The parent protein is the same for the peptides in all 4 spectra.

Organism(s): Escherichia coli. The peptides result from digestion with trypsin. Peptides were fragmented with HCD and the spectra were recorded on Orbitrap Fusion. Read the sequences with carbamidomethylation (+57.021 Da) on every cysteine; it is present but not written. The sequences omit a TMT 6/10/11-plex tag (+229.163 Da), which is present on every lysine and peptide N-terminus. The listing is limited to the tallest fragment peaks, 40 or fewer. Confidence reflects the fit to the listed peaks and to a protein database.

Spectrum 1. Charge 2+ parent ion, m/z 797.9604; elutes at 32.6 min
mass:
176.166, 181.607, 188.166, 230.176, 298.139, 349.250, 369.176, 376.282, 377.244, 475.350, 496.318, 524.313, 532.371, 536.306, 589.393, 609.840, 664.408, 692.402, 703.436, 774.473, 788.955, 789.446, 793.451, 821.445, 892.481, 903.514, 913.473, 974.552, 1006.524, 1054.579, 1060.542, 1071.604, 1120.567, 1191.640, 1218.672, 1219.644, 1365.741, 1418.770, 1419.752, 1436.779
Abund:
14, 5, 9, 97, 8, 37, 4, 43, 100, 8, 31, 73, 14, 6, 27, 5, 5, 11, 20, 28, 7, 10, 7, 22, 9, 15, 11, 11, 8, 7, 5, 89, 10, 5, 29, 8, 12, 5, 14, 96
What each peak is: 376.282 y1 +K; 475.350 y2 +V; 532.371 y3 +G; 589.393 y4 +G; 703.436 y5 +N; 774.473 y6 +A; 903.514 y7 +E; 974.552 y8 +A; 1071.604 y9 +P; 536.306 y9++; 1218.672 y10 +F; 609.840 y10++; 377.244 b1 +F; 524.313 b2 +F; 692.402 b4 +PA; 821.445 b5 +E; 892.481 b6 +A; 1006.524 b7 +N; 1120.567 b9 +GG; 1219.644 b10 +V; 1054.579 y9-NH3; 349.250 a1; 496.318 a2; 664.408 a4; 793.451 a5; 1191.640 a10; 788.955 precursor-H2O++; 789.446 precursor-NH3++; 298.139 internal PAE; 369.176 internal PAEA
Sequences that fit:
1) FFPAEANGGVK [99%]

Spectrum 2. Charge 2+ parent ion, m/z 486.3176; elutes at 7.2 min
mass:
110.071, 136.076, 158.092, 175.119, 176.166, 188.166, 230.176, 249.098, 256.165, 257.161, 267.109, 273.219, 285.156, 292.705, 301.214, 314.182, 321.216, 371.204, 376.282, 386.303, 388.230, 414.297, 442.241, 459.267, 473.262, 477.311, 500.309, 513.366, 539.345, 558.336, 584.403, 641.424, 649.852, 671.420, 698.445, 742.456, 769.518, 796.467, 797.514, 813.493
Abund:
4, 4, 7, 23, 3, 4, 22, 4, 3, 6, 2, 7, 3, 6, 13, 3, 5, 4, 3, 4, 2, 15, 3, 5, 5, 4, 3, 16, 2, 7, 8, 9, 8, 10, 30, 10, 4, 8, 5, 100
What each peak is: 175.119 y1 +R; 388.230 y4 +GGV; 459.267 y5 +A; 558.336 y6 +V; 671.420 y7 +L; 301.214 b1 +A; 414.297 b2 +L; 513.366 b3 +V; 584.403 b4 +A; 641.424 b5 +G; 698.445 b6 +G; 797.514 b7 +V; 158.092 y1-NH3; 257.161 y2-NH3; 314.182 y3-NH3; 371.204 y4-NH3; 442.241 y5-NH3; 273.219 a1; 386.303 a2; 769.518 a7; 477.311 precursor-H2O++; 285.156 internal VAGG
Sequences that fit:
1) ALVAGGVR [99%]

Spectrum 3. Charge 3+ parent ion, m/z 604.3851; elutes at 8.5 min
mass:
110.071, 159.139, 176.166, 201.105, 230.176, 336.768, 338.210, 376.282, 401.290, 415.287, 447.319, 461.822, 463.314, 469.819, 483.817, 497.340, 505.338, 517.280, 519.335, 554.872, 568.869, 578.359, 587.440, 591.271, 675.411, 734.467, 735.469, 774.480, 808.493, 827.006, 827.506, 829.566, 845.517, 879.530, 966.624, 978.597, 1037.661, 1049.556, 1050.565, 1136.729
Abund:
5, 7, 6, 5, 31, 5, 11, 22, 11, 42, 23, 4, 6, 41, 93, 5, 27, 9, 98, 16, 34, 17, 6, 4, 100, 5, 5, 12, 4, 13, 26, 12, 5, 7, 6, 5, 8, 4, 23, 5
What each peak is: 376.282 y1 +K; 447.319 y2 +A; 578.359 y3 +M; 675.411 y4 +P; 338.210 y4++; 774.480 y5 +V; 845.517 y6 +A; 587.440 b1 +K; 829.566 b3 +LE; 415.287 b3++; 966.624 b4 +H; 483.817 b4++; 1037.661 b5 +A; 519.335 b5++; 1136.729 b6 +V; 568.869 b6++; 110.071 imm(H)
Sequences that fit:
1) KLEHAVPMAK [99%]

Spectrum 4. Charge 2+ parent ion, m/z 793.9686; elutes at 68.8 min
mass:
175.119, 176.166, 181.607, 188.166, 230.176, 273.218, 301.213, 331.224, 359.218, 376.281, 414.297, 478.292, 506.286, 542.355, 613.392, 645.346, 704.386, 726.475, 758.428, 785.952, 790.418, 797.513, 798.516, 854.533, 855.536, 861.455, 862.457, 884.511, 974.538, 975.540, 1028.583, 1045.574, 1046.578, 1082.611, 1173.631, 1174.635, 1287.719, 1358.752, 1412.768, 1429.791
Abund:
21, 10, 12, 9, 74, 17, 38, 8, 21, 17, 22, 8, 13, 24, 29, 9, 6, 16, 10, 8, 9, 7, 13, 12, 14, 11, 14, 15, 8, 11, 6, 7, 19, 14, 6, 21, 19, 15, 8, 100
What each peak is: 175.119 y1 +R; 790.418 y7; 861.455 y8 +A; 974.538 y9 +I; 1045.574 y10 +A; 1173.631 y11 +Q; 301.213 b1 +A; 414.297 b2 +L; 542.355 b3 +Q; 613.392 b4 +A; 726.475 b5 +I; 797.513 b6 +A; 854.533 b7 +G
Sequences that fit:
1) ALQAIAGPFSQVR [99%]

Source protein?
KHG/KDPG aldolase (eda, P0A957).

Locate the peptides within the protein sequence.
KLEHAVPMAK (25-34), ALVAGGVR (35-42), FFPAEANGGVK (134-144), ALQAIAGPFSQVR (145-157).

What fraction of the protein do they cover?
The coverage comes to 42 of 213 residues, or 20%.